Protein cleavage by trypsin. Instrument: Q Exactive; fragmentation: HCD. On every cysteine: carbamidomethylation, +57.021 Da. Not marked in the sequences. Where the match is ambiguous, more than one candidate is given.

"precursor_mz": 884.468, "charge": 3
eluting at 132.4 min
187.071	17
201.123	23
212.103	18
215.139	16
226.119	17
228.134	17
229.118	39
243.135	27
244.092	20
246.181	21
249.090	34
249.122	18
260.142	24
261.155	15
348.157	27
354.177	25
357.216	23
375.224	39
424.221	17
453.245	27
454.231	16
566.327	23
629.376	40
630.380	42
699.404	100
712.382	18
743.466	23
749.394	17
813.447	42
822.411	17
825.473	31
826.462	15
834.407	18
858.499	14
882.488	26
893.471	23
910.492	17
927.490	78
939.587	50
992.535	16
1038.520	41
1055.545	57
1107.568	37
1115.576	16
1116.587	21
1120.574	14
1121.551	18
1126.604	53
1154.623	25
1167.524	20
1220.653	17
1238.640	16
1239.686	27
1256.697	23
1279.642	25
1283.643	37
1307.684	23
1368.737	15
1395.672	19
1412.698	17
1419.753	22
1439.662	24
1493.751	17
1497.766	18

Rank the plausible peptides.
#1 MKPQQVLGPFIEEVQNNPNIEVK (0.99)

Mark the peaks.
201.123: int EV-CO | 212.103: int NP | 226.119: int PQ | 228.134: int QV | 229.118: int EV | 243.135: b4^2 | 246.181: y2 | 260.142: b2 | 354.177: int PQQ | 357.216: y3-H2O | 375.224: y3 | 453.245: int PQQV | 454.231: int PNIE | 566.327: int PQQVL | 699.404: y6 | 712.382: b6 | 749.394: b13^2 | 813.447: y7 | 825.473: b7 | 882.488: b8 | 927.490: y8 | 1038.520: y9-NH3 | 1055.545: y9 | 1126.604: b10 | 1154.623: y10 | 1239.686: b11 | 1283.643: y11 | 1368.737: b12 | 1395.672: y12-NH3 | 1412.698: y12 | 1497.766: b13

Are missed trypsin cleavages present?
The peptide contains none.

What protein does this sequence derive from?
Heterodisulfide reductase subunit A (hdrA, O66715), residues 54 to 76.